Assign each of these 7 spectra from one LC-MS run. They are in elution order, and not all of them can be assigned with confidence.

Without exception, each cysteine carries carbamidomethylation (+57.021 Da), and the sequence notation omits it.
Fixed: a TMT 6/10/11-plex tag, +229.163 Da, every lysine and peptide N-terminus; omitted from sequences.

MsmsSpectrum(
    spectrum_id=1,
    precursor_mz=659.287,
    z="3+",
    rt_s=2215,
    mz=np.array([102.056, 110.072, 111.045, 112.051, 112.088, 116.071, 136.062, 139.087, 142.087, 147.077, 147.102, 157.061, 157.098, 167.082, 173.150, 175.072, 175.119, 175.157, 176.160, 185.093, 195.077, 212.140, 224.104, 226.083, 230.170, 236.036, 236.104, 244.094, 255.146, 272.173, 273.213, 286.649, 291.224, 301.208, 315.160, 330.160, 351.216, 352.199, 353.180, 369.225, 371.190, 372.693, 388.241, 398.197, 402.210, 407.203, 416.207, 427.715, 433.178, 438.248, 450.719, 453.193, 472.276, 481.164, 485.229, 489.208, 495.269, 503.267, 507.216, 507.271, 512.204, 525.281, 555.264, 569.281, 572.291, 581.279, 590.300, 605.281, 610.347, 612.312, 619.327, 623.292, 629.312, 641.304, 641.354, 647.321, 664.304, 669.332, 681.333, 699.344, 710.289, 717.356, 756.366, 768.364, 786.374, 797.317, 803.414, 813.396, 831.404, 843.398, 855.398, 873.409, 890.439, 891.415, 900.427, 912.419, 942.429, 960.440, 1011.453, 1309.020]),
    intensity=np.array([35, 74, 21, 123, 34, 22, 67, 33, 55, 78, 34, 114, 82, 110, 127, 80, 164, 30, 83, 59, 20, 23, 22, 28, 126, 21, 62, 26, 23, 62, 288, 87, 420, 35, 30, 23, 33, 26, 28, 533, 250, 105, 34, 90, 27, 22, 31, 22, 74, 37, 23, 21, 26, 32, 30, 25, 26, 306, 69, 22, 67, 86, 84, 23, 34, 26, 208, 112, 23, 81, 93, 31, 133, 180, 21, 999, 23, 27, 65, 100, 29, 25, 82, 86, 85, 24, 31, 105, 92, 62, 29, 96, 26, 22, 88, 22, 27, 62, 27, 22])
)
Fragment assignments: 175.119 y1 +R, 272.173 y2 +P, 369.225 y3 +P, 710.289 y6 +SSS[+79.9663], 797.317 y7 +S, 301.208 b1 +A, 388.241 b2 +S, 503.267 b3 +D, 590.300 b4 +S, 647.321 b5 +G, 831.404 b7 +PS, 255.146 y2-NH3, 351.216 y3-H2O, 352.199 y3-NH3, 438.248 y4-H3PO4, 525.281 y5-H3PO4, 612.312 y6-H3PO4, 699.344 y7-H3PO4, 786.374 y8-H3PO4, 873.409 y9-H3PO4, 960.440 y10-H3PO4, 572.291 b4-H2O, 629.312 b5-H2O, 813.396 b7-H2O, 900.427 b8-H2O, 273.213 a1, 619.327 a5, 803.414 a7, 147.077 SS-CO internal, 157.061 SS-H2O internal, 157.098 PS-CO internal, 167.082 PS-H2O internal, 175.072 SS internal, 185.093 PS internal, 112.088 R-NH3 immonium, 230.170 cleaved tag
Proposed sequence: ASDSGPSSSSSSSSS[+79.9663]PPR, probability 0.95
Modifications: phosphorylation on S15
Elemental formula: C71[13C]4H124N22[15N]O37P
Bonds covered: 11 of 17
Protein match: Drebrin (Dbn1, Q9QXS6)
Taxon: Mus musculus

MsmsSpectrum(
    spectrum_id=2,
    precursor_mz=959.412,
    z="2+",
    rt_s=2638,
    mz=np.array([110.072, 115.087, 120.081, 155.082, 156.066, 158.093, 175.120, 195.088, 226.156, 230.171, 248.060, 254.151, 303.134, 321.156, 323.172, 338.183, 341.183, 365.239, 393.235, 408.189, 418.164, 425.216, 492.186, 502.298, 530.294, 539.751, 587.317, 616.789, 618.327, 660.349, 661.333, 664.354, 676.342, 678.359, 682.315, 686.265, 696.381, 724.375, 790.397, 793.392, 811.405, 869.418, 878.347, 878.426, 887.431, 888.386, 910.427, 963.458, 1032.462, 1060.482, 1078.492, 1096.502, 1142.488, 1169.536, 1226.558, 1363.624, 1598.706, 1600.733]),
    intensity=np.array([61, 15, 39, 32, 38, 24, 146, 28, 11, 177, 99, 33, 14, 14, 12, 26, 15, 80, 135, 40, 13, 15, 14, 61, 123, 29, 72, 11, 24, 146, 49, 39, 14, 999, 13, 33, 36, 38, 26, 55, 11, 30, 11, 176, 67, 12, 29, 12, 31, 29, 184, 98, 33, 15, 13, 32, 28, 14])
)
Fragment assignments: 175.120 y1 +R, 338.183 y2 +Y, 425.216 y3 +S, 678.359 y6 +PGV, 793.392 y7 +D, 393.235 b1 +Y, 530.294 b2 +H, 587.317 b3 +G, 724.375 b4 +H, 811.405 b5 +S, 158.093 y1-NH3, 321.156 y2-NH3, 408.189 y3-NH3, 660.349 y6-H2O, 661.333 y6-NH3, 686.265 y12-NH3++, 1142.488 b8-H3PO4, 365.239 a1, 502.298 a2, 696.381 a4, 910.427 prec-H3PO4++, 155.082 PG internal, 195.088 HG internal, 254.151 PGV internal, 341.183 PGVS internal, 110.072 H immonium, 230.171 cleaved tag
Proposed sequence: YHGHSM[+15.9949]S[+79.9663]DPGVSYR, probability 0.95
Modifications: oxidation on M6 and phosphorylation on S7
Elemental formula: C76[13C]4H118N22[15N]O28PS
Bonds covered: 10 of 13
Protein match: Pyruvate dehydrogenase E1 component subunit alpha, somatic form, mitochondrial (Pdha1, P35486)
Taxon: Mus musculus

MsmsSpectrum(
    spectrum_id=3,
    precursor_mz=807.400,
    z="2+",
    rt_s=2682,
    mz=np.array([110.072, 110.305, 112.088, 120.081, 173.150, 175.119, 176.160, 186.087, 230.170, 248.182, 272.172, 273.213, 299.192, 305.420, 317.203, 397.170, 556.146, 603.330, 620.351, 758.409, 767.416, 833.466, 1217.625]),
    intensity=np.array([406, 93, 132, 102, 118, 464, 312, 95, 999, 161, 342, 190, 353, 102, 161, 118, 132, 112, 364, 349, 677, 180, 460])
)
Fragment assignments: 175.119 y1 +R, 272.172 y2 +P, 620.351 y6, 833.466 y9 +AAA, 1217.625 y13, 397.170 b1 +S[+79.9663], 603.330 y6-NH3, 758.409 prec-H3PO4++, 112.088 R-NH3 immonium, 230.170 cleaved tag
Proposed sequence: S[+79.9663]PSAEAAAPPPGPR, probability 0.90
Modifications: phosphorylation on S1
Elemental formula: C64[13C]4H110N18[15N]O24P
Bonds covered: 5 of 13
Protein match: G protein-regulated inducer of neurite outgrowth 1 (Gprin1, Q3UNH4)
Taxon: Mus musculus

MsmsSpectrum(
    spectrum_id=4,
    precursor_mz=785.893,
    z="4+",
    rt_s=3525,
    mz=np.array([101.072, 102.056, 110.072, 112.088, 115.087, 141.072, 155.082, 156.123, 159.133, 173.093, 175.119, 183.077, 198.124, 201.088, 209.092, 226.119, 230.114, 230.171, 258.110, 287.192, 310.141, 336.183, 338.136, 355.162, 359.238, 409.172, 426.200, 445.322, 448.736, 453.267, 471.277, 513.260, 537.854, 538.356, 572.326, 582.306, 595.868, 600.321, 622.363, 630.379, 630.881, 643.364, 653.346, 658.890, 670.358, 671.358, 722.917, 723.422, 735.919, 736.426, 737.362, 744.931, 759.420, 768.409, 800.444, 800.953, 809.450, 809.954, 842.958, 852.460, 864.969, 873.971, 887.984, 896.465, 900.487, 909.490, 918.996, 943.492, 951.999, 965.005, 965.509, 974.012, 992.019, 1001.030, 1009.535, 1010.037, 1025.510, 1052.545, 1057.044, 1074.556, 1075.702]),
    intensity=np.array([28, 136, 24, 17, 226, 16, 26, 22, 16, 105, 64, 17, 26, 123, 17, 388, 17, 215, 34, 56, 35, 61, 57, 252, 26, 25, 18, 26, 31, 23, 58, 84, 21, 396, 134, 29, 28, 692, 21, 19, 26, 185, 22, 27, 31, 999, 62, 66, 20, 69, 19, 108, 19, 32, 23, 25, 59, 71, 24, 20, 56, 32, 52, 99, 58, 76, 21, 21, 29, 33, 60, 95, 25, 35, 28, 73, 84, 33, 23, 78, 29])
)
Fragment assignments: 175.119 y1 +R, 445.322 y3++ +KK, 1075.702 y5 +GE, 538.356 y5++, 359.238 y5+++, 595.868 y6++ +D, 287.192 b1 +G, 471.277 b3 +PS, 600.321 b4 +E, 671.358 b5 +A, 768.409 b6 +P, 896.465 b7 +Q, 1025.510 b8 +E, 630.379 y7-H3PO4++, 670.358 y7-H2O++, 744.931 y10-H3PO4++, 809.450 y11-H3PO4++, 873.971 y12-H3PO4++, 909.490 y13-H3PO4++, 974.012 y14-H3PO4++, 1009.535 y15-H3PO4++, 453.267 b3-H2O, 582.306 b4-H2O, 653.346 b5-H2O, 572.326 a4, 643.364 a5, 155.082 AT-H2O internal, 173.093 AT internal, 183.077 EA-H2O internal, 198.124 PQ-CO internal, 201.088 EA internal, 226.119 PQ internal, 230.114 GAT internal, 258.110 QE internal, 355.162 PQE internal, 426.200 EAPQ internal, 101.072 Q immonium, 102.056 E immonium, 112.088 R-NH3 immonium, 230.171 cleaved tag, 630.881 y7-H3PO4++ M+1, 809.954 y11-H3PO4++ M+1
Proposed sequence: GPSEAPQEAEAEEGATS[+79.9663]DGEKKR, probability 0.90; alternatively GPSEAPQEAEAEEGAT[+79.9663]SDGEKKR, probability 0.10
Modifications: phosphorylation on S17
Elemental formula: C119[13C]12H214N32[15N]3O51P
Bonds covered: 11 of 22
Protein match: A-kinase anchor protein 12 (Akap12, Q9WTQ5)
Taxon: Mus musculus

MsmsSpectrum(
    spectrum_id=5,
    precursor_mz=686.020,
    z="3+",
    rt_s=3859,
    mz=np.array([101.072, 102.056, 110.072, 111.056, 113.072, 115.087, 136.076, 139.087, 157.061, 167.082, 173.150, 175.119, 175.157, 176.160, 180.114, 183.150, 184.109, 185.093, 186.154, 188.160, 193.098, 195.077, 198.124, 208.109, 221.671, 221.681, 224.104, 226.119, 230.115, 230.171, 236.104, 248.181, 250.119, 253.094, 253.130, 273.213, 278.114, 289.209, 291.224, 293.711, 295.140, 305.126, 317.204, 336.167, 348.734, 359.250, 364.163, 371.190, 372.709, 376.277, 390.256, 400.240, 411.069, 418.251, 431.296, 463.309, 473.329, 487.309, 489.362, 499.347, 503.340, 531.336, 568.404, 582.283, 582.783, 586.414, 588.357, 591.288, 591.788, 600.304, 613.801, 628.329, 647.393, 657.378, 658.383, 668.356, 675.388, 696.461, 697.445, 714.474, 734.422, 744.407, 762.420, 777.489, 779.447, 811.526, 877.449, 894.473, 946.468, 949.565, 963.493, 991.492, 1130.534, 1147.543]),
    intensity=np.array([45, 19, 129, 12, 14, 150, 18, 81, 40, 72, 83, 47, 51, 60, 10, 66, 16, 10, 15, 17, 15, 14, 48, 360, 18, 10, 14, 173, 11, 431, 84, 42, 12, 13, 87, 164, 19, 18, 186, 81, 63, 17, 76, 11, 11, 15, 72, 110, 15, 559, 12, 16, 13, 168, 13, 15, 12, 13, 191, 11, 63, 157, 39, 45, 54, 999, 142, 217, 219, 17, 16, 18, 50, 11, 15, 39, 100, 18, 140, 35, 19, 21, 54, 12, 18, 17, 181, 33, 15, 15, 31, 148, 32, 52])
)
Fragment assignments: 376.277 y1 +K, 489.362 y2 +L, 586.414 y3 +P, 293.711 y3++, 714.474 y4 +Q, 811.526 y5 +P, 317.204 b1 +S, 418.251 b2 +T, 531.336 b3 +I, 588.357 b4 +G, 675.388 b5 +S, 762.420 b6 +S, 877.449 b7 +D, 991.492 b8 +N, 359.250 y1-NH3, 568.404 y3-H2O, 696.461 y4-H2O, 697.445 y4-NH3, 400.240 b2-H2O, 657.378 b5-H2O, 744.407 b6-H2O, 1147.543 b10-H3PO4, 289.209 a1, 390.256 a2, 503.340 a3, 647.393 a5, 734.422 a6, 963.493 a8, 198.124 PQ-CO internal, 226.119 PQ internal, 101.072 Q immonium, 230.171 cleaved tag
Proposed sequence: STIGSSDNSS[+79.9663]PQPLK, probability 0.80; alternatively STIGSSDNS[+79.9663]SPQPLK, probability 0.15

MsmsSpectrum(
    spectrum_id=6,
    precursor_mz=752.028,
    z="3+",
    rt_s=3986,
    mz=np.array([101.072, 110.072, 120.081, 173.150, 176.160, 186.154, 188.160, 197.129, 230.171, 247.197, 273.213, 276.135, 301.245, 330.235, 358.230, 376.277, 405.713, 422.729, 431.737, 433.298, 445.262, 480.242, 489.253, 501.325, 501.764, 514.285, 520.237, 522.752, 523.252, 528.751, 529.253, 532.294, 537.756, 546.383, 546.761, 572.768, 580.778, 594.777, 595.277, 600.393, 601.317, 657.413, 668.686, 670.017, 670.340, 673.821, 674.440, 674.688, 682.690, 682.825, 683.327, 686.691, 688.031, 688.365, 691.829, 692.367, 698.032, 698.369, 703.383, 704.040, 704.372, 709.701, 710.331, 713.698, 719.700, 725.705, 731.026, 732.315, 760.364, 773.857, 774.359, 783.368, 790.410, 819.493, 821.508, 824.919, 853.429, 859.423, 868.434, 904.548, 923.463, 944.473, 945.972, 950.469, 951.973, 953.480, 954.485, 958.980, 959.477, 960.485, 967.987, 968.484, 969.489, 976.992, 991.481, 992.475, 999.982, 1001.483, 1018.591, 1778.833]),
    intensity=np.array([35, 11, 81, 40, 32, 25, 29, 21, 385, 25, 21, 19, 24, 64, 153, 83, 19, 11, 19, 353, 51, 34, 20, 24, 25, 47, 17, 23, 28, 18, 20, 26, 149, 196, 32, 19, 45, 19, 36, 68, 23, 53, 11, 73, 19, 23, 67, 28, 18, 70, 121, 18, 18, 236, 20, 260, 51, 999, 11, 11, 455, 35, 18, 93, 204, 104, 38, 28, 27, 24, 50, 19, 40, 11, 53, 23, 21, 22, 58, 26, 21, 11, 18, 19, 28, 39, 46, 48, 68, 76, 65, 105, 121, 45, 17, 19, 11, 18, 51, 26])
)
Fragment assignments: 376.277 y1 +K, 433.298 y2 +G, 546.383 y3 +I, 674.440 y4 +Q, 821.508 y5 +F, 358.230 b1 +Q, 445.262 b2 +S, 532.294 b3 +S, 657.413 y4-NH3, 904.548 y6-CH4SO, 1018.591 y7-CH4SO, 514.285 b3-H2O, 601.317 b4-H3PO4, 422.729 b6-H3PO4++, 959.477 b7-H3PO4, 480.242 b7-H3PO4++, 537.756 b8-H3PO4++, 594.777 b9-H3PO4++, 330.235 a1, 101.072 Q immonium, 120.081 F immonium, 230.171 cleaved tag, 960.485 b7-H3PO4 M+1
Proposed sequence: QSSS[+79.9663]SRDDNM[+15.9949]FQIGK, probability 0.60; alternatively QSSSS[+79.9663]RDDNM[+15.9949]FQIGK, probability 0.30; alternatively QSS[+79.9663]SSRDDNM[+15.9949]FQIGK, probability 0.05
Protein match: Activated RNA polymerase II transcriptional coactivator p15 (Sub1, P11031)
Taxon: Mus musculus

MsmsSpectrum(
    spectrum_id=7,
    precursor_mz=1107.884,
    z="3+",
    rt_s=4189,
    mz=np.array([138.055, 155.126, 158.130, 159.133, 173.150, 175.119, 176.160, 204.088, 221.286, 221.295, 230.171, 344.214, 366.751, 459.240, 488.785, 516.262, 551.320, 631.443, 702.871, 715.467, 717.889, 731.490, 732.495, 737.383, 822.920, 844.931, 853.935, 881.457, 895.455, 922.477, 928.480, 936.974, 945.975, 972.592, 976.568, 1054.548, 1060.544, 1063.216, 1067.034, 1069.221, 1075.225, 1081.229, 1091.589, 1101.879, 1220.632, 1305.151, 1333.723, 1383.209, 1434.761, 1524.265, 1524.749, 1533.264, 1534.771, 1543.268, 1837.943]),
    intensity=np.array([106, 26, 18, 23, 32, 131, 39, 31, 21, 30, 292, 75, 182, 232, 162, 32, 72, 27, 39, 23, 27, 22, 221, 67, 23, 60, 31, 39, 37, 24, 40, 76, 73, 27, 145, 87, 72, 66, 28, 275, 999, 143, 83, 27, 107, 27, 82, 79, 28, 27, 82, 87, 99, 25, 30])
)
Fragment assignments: 175.119 y1 +R, 631.443 y3 +KV, 732.495 y4 +T, 366.751 y4++, 976.568 y6 +ED, 488.785 y6++, 1091.589 y7 +D, 1220.632 y8 +E, 1333.723 y9 +I, 1434.761 y10 +T, 717.889 y10++, 344.214 b1 +N, 459.240 b2 +D, 516.262 b3 +G, 972.592 b5 +VK, 551.320 b6++ +E, 702.871 b9++ +SSE, 1524.749 b21++, 715.467 y4-NH3, 1383.209 y21-H3PO4++, 737.383 b10-H3PO4++, 844.931 b12-H3PO4++, 895.455 b13-H3PO4++, 945.975 b14-H3PO4++, 1067.034 b16-H3PO4++, 1075.225 prec-H3PO4+++, 1101.879 prec-H2O+++, 230.171 cleaved tag
Proposed sequence: NDGVKESSES[+79.9663]TNTTIEDEDTKVR, probability 0.35; alternatively NDGVKES[+79.9663]SESTNTTIEDEDTKVR, probability 0.30; alternatively NDGVKESS[+79.9663]ESTNTTIEDEDTKVR, probability 0.25
Protein match: Calcium/calmodulin-dependent protein kinase type II subunit alpha (Camk2a, P11798)
Taxon: Mus musculus

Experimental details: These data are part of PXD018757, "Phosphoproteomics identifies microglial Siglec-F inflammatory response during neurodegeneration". The biological source of the sample is Mus musculus. Proteins were subjected to digestion with trypsin. Fragmentation was done with HCD.